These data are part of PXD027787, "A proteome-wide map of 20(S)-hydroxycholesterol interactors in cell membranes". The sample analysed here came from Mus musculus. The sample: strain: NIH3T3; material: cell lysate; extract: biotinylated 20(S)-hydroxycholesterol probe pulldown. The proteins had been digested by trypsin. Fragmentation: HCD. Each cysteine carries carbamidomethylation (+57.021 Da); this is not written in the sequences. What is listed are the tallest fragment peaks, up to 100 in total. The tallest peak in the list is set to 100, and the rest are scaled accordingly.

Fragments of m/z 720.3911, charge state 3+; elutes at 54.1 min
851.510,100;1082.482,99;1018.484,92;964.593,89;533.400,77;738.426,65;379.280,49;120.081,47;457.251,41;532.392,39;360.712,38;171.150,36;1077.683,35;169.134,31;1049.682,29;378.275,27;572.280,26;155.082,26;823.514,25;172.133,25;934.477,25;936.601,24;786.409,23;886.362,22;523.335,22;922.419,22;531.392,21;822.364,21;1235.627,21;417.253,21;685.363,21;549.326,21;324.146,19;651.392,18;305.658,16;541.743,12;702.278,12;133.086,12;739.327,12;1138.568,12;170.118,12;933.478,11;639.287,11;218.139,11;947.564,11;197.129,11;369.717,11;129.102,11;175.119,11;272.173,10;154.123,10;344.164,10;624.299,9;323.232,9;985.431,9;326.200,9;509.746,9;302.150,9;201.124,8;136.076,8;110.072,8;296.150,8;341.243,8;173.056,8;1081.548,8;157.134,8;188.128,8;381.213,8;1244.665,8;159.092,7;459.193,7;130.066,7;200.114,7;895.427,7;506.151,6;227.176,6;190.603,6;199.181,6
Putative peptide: [Carbamyl]-RPILQSLLLPVM[Oxidation]DQDYAK, probability 80%
Fragment annotation:
y3 381.213
y5 624.299
y6 739.327
y7 886.362
y8 985.431
y9 1082.482
y9++ 541.743
b1 200.114
b4 523.335
b5 651.392
b5++ 326.200
b6 738.426
b6++ 369.717
b7 851.510
b8 964.593
b9 1077.683
y1-H2O 129.102
y2-NH3 201.124
y7-CH4SO 822.364
y9-CH4SO 1018.484
y9-CH4SO++ 509.746
b6-H2O++ 360.712
b7-H2O++ 417.253
b8-NH3 947.564
a7 823.514
a8 936.601
a9 1049.682
PVM[Oxidation] internal 344.164
LPVM[Oxidation] internal 457.251
PVM[Oxidation]D internal 459.193
PVM[Oxidation]DQD internal 702.278
immonium Y 136.076